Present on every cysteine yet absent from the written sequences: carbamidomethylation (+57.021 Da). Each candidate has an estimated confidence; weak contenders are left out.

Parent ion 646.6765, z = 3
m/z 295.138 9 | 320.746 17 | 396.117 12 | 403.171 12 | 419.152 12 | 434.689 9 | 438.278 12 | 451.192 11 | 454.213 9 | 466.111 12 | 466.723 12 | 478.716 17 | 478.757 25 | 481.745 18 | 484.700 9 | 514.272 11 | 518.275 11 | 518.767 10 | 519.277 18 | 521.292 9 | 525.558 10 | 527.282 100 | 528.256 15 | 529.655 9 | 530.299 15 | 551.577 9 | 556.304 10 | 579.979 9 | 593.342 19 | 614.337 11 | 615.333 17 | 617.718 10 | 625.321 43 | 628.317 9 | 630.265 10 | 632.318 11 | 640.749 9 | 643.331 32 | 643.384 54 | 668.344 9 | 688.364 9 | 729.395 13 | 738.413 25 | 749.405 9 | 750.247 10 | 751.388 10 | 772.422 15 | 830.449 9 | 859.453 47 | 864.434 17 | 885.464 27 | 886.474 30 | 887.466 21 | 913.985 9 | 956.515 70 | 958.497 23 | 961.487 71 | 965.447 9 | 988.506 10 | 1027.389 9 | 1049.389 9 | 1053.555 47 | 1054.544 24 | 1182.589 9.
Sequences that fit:
* PLFPTSLEPPSELQVQR: 99%
Calculated monoisotopic mass: 1937.0258 Da; Error: -9.4 ppm; Intensity explained: 49%; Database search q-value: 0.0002; Stretches of unproven order: P1-L2, F3-T5, Q14-R17
Fragment matches: 478.757: y8^2+ | 518.275: y9-H2O^2+ | 518.767: y9-NH3^2+ | 527.282: y9^2+ | 530.299: y4 | 556.304: b5 | 625.321: b6-H2O | 643.331: b6 | 643.384: y5 | 738.413: b7-H2O | 772.422: y6 | 859.453: y7 | 864.434: y15^2+ | 885.464: b8 | 886.474: b8 13C | 956.515: y8 | 1053.555: y9 | 1182.589: y10

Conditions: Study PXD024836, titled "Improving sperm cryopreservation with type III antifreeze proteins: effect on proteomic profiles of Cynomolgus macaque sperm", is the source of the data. Sample conditions: organism: Macaca fascicularis; material: sperm. Cleaved with trypsin. Instrument = timsTOF Pro.